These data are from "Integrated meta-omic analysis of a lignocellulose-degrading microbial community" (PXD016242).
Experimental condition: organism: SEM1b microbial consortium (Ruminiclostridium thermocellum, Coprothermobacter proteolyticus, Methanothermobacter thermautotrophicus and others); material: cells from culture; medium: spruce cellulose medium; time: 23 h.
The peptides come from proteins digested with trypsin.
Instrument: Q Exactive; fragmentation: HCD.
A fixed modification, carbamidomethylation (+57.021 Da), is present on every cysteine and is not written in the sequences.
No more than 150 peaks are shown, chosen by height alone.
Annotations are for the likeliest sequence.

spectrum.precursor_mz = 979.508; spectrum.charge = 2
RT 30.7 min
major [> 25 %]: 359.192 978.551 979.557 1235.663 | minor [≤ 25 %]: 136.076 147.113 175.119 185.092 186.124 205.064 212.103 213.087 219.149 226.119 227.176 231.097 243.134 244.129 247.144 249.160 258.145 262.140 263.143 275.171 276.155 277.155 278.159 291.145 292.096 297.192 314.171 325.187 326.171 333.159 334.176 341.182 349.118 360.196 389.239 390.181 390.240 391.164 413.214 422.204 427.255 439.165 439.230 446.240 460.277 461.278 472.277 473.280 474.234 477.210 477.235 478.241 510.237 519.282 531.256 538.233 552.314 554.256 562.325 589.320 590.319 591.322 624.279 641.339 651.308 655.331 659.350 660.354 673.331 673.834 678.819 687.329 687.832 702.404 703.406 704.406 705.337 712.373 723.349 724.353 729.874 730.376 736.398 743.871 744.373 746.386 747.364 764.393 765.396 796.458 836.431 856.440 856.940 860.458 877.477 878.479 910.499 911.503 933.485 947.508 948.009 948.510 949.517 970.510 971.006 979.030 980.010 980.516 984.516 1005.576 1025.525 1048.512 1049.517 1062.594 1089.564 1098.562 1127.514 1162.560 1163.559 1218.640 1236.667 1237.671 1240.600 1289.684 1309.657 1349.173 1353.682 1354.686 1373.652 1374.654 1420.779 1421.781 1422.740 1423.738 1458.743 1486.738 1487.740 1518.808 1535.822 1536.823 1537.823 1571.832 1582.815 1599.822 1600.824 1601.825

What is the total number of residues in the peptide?
The peptide has 19 residues.

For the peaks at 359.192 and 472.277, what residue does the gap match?
The residue matching the gap of 113.085 is leucine or isoleucine (L/I), residue mass 113.084.

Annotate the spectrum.
y(3) = 359.192; y(12) = 1235.663; y(12) M+1 = 1236.667; y(2) = 262.140; y(1) = 147.113; y(3) M+1 = 360.196; y(4) = 472.277; a(2) = 219.149; b(16) = 1599.822; prec-CH4SO^2+ M+1 = 948.009; b(16)-CH4SO = 1535.822; prec-CH4SO^2+ = 947.508; b(16) M+1 = 1600.824; b(2) = 247.144; int(PD) = 213.087; b(16)-CH4SO M+1 = 1536.823; b(7) = 723.349; y(9) = 910.499; y(3)-H2O = 341.182; b(7)-CH4SO = 659.350; int(GK) = 186.124; b(14)^2+ = 687.329; b(10) = 1048.512; b(15)^2+ = 743.871; b(15) = 1486.738; int(PN) = 212.103; b(15)-CH4SO = 1422.740; b(14)^2+ M+1 = 687.832; b(15)^2+ M+1 = 744.373; b(10)-CH4SO = 984.516; int(SGM[Oxidation]) = 292.096; b(15) M+1 = 1487.740; int(M[Oxidation]GK) = 333.159; b(5) = 538.233; prec-CH4SO^2+ M+2 = 948.510; int(SGM[Oxidation]G) = 349.118; b(14) = 1373.652; y(9) M+1 = 911.503; y(12) M+2 = 1237.671; int(PD-CO) = 185.092; b(16) M+2 = 1601.825; y(14) = 1420.779; b(10) M+1 = 1049.517; b(15)-CH4SO M+1 = 1423.738; b(12) = 1162.560; int(PLD) = 326.171; int(GM[Oxidation]) = 205.064; y(10) = 1025.525; b(14) M+1 = 1374.654; y(4) M+1 = 473.280; int(PNI) = 325.187; int(FSGM[Oxidation]) = 439.165; y(2)-H2O = 244.129; b(6)-CH4SO = 531.256; b(14)-NH3^2+ = 678.819; b(9) = 933.485; prec-H2O^2+ M+1 = 971.006; b(5)-CH4SO = 474.234; b(7)-CH4SO M+1 = 660.354; y(14) M+1 = 1421.781; b(7) M+1 = 724.353; y(7) = 796.458; prec-H2O^2+ = 970.510; b(14)-CH4SO = 1309.657; b(12) M+1 = 1163.559; b(12)-CH4SO = 1098.562; b(16)-CH4SO M+2 = 1537.823; a(16) = 1571.832; b(3) = 334.176; y(17)^2+ = 856.440; int(GM[Oxidation]GK) = 390.181; y(2) M+1 = 263.143; a(5) = 510.237; y(12)-NH3 = 1218.640; a(15) = 1458.743; y(17)^2+ M+1 = 856.940; b(7)-H2O = 705.337; int(II) = 227.176

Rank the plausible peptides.
VFSGM[Oxidation]GKPLDGGPNIIPDK (99%)

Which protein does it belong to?
V-type ATP synthase beta chain (atpB, A3DHP1, Acetivibrio thermocellus), residues 89 to 107.

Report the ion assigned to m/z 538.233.
The m/z 538.233 peak is b(5), meaning the first 5 residues (VFSGM), charge 1+.

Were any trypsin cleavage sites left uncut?
Zero.